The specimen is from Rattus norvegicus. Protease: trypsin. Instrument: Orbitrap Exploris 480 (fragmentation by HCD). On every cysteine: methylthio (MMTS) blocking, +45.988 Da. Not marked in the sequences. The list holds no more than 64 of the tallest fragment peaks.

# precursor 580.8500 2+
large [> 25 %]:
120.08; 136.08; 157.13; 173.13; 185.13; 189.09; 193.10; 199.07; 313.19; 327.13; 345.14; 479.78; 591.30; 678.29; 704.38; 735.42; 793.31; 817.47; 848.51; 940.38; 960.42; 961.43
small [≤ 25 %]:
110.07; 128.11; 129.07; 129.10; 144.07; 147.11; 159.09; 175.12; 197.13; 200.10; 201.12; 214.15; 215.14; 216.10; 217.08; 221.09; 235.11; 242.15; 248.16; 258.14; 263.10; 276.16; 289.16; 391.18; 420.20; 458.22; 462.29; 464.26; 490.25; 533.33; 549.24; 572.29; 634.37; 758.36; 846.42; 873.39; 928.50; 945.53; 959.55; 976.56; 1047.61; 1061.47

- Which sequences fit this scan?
  LAQLTTATLTK, probability 0.99

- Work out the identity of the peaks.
  129.10  y1-H2O
147.11  y1
157.13  a2
185.13  b2
248.16  y2
313.19  b3
462.29  y4
479.78  y9-H2O(2+)
533.33  y5
634.37  y6
735.42  y7
848.51  y8
959.55  y9-NH3
976.56  y9
1047.61  y10
Likely also present: GYFDEEMNR, charge 2, m/z 580.74; its peaks: y1 175.12, b2 221.09, y2 289.16, y3 420.20, y4 549.24, y5 678.29, y6 793.31, y7 940.38